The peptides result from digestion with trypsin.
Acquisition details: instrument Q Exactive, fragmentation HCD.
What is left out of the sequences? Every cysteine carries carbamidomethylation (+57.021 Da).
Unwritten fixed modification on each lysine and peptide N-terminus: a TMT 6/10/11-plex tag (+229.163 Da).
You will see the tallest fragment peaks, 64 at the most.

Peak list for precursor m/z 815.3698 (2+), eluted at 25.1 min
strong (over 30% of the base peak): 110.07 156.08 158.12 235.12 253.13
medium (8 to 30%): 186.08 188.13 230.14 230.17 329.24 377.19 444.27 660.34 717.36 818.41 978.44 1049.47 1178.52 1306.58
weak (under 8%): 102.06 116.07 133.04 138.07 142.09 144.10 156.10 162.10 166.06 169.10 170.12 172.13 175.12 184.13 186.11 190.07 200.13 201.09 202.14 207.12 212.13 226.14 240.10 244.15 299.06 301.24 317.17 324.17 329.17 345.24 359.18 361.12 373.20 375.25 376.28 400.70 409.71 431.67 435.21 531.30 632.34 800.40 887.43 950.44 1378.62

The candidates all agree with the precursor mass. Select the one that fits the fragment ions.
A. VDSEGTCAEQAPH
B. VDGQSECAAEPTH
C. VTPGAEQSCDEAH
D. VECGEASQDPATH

Answer A: VDSEGTCAEQAPH. b and y ions matched to peaks: 13 for A, 3 for B, 2 for C and 2 for D.

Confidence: 99%
Assigned peaks:
Imm-E: 102.06
Imm-H: 110.07
Imm-C(cam): 133.04
y1-H2O: 138.07
y1: 156.08
int(AP): 169.10
int(AE): 201.09
tag ion: 230.17
y2-H2O: 235.12
y2: 253.13
a1: 301.24
y3: 324.17
b1: 329.24
int(CAE): 361.12
b2: 444.27
b3: 531.30
a4: 632.34
b4: 660.34
b5: 717.36
b6-H2O: 800.40
b6: 818.41
a7: 950.44
b7: 978.44
b8: 1049.47
b9: 1178.52
b10: 1306.58